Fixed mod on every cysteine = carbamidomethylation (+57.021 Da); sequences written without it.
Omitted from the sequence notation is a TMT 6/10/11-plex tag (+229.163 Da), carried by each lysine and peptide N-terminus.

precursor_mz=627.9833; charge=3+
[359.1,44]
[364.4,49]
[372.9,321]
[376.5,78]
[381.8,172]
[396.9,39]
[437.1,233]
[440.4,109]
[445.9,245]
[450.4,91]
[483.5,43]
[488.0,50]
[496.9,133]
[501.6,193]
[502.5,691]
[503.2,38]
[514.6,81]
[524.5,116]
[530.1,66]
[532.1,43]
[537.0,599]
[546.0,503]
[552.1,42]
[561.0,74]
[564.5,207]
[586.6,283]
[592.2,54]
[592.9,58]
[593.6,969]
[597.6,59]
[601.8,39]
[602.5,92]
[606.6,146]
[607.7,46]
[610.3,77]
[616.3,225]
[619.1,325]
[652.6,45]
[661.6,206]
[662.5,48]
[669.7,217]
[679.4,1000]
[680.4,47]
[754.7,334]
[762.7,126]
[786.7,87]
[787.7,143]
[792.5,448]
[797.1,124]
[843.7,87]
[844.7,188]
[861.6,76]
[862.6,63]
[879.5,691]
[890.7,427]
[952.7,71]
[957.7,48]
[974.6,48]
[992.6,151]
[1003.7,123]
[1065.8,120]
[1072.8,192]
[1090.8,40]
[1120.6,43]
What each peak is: 450.4 y3, 564.5 y4, 679.4 y5, 792.5 y6, 396.9 y6²⁺, 879.5 y7, 440.4 y7²⁺, 992.6 y8, 496.9 y8²⁺, 1120.6 y9, 561.0 y9²⁺, 514.6 b3, 661.6 b4, 762.7 b5, 890.7 b6, 445.9 b6²⁺, 1003.7 b7, 502.5 b7²⁺, 1090.8 b8, 546.0 b8²⁺, 797.1 b12²⁺, 974.6 y8-H2O, 488.0 y8-H2O²⁺, 1072.8 b8-H2O, 537.0 b8-H2O²⁺, 593.6 b9-H2O²⁺, 602.5 b9²⁺ or y10-H2O²⁺, 680.4 y5 iso1
Matches: {"GINFTQLSIDNCDR": "high, 99%"}
Modified residues: only the fixed ones
Chemical formula: C76[13C]4H129N22[15N]O27S
Precursor mass error: +1.4 ppm
Matched intensity: 64%
Species: Mus musculus
Neutral mass: 1880.928 Da

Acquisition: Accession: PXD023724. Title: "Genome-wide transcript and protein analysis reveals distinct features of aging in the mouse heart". Biological source: Mus musculus. The sample: strain: Diversity Outbred; material: heart; mixed in run: 10 mice of ages 6, 12 and 18 months, both sexes. The digest was prepared with trypsin. Spectra from Orbitrap Fusion, fragmentation method CID. Low-resolution MS/MS; allow 0.5 m/z on fragment masses.